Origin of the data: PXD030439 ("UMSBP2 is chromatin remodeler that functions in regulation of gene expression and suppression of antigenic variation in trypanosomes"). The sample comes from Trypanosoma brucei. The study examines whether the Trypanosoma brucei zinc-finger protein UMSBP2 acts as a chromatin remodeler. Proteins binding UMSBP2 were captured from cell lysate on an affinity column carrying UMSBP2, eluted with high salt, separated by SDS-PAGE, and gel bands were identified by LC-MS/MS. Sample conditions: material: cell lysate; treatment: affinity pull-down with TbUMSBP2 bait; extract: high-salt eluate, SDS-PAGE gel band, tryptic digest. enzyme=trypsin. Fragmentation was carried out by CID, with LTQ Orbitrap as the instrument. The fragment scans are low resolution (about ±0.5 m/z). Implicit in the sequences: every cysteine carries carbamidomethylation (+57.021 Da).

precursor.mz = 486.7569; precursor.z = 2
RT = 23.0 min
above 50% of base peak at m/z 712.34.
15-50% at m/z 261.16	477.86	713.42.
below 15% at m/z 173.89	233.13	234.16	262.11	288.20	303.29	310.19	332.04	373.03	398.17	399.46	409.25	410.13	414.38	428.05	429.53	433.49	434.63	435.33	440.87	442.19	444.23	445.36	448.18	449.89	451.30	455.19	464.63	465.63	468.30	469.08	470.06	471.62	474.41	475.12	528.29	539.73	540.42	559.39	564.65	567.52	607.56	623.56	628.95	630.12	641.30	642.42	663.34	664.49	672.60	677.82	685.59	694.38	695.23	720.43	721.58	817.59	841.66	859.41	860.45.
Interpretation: IFATTEYK
ID confidence: probable, 95%
PTMs: none | Error: +2.9 ppm | Backbone bonds with an ion: 4 of 7 | Protein match: Retrotransposon hot spot (RHS) protein, putative (25N24.100, D7SGB9) | Organism: Trypanosoma brucei
Ion assignments: a2 = 233.13, b2 = 261.16, y2 = 310.19, parent-18^2+ = 477.86, y5 = 641.30, y5 isotope = 642.42, b6 = 663.34, b6 isotope = 664.49, y6-18 = 694.38, y6 = 712.34, y6 isotope = 713.42, y7 = 859.41, y7 isotope = 860.45